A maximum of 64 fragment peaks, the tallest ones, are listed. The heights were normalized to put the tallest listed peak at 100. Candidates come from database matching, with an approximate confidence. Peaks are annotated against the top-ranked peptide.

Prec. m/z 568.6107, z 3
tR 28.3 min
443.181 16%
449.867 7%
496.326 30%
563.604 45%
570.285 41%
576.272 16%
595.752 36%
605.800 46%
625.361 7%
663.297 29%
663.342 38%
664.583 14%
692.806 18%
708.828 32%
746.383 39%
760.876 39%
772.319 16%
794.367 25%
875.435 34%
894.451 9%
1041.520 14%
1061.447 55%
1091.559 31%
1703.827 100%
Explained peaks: y(4) = 496.326, y(5) +E = 625.361, y(9) = 1041.520, b(5) = 576.272, b(6) +S = 663.297, y(8)-H2O = 894.451, b(10)-H2O = 1061.447, b(11)-H2O++ = 595.752
Candidate: KEGFNSEEASEVIHK (strong, 90%)
Modified residues: none | Chemical formula: C73H114N20O27 | Calculated monoisotopic mass: 1702.8162 Da | Error: -3.5 ppm | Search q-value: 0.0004 | Observed mass: 1702.810 Da | Stretches of unproven order: K1-N5, E7-S10, V12-K15

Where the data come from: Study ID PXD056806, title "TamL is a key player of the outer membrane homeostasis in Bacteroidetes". This one is from Flavobacterium johnsoniae. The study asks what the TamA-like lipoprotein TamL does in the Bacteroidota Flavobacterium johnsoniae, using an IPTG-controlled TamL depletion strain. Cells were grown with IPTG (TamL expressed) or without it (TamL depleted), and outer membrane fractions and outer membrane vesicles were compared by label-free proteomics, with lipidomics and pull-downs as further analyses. Sample conditions: medium: CYE medium. The digesting enzyme was trypsin. Spectra from timsTOF Pro.